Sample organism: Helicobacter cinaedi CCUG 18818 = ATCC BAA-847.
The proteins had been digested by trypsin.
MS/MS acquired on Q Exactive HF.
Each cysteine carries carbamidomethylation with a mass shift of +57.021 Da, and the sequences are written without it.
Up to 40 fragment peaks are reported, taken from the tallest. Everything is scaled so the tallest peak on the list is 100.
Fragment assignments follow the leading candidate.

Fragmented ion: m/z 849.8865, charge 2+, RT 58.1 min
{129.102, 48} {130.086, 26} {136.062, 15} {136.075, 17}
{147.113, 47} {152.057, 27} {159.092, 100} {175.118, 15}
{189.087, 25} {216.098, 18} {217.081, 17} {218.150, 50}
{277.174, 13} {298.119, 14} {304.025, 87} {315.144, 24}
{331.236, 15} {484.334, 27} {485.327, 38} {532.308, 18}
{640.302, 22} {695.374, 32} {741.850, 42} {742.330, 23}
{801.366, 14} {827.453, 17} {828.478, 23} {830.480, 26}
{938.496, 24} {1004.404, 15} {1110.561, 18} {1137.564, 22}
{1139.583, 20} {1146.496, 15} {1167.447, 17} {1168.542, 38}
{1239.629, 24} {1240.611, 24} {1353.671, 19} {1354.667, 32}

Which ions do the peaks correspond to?
147.113: y1
218.150: y2
331.236: y3
532.308: y5
695.374: y6
938.496: y8
1168.542: y10
741.850: y12(2+)
217.081: b2
1004.404: b8
1167.447: b9
129.102: y1-H2O
130.086: y1-NH3
640.302: y11-NH3(2+)
189.087: a2
315.144: internal WQ
136.075: Imm-Y
159.092: Imm-W

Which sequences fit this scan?
SEWQDDKDYSNLAK
Chance of being right: 0.99
Could also be: none

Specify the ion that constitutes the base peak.
For m/z 159.092, the assignment is Imm-W: the immonium ion of tryptophan.

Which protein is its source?
Ubiquinol cytochrome c oxidoreductase (HCBAA847_0085, A0AAI8MKV5), residues 286 to 299 (not unique: other genes encoding it, 1).